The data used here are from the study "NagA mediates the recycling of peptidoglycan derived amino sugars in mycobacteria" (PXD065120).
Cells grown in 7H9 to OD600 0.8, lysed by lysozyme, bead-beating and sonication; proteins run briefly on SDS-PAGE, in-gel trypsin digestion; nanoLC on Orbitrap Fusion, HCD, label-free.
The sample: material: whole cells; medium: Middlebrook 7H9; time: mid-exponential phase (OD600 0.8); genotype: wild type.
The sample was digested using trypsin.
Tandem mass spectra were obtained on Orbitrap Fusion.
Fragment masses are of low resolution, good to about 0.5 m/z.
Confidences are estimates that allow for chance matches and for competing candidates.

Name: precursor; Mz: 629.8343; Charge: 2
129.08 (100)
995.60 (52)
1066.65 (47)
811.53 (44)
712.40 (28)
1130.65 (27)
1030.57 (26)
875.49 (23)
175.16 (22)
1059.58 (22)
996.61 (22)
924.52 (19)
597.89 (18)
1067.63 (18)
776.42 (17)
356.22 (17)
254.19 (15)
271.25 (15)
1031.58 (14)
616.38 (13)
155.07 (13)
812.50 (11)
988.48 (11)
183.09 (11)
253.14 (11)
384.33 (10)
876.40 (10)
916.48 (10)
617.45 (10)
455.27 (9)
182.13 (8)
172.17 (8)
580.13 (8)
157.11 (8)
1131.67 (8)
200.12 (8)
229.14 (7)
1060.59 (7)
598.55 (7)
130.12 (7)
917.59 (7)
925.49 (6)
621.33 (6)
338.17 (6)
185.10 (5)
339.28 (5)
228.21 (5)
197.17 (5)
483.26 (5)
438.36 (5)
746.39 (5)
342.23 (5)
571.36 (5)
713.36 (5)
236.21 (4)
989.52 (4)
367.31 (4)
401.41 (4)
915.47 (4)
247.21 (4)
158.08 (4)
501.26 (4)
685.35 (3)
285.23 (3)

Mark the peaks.
b(9)-H2O (1066.65), y(9) (1130.65), y(6) (875.49), y(1) (175.16), y(8) (1059.58), y(5) (776.42), b(3)-NH3 (254.19), b(3) (271.25), y(7) (988.48), b(2)-NH3 (183.09), b(3)-H2O (253.14), b(4) (384.33), y(6) isotope (876.40), b(2)-H2O (182.13), a(2) (172.17), y(1)-H2O (157.11), y(9) isotope (1131.67), b(2) (200.12), y(8) isotope (1060.59), y(2) (338.17), y(6) 2+ (438.36), y(7) isotope (989.52), b(4)-NH3 (367.31), y(3) (501.26)

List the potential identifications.
KAAIVM[+15.9949]QYYR
Certainty: high, 99%
Alternative assignments: nothing close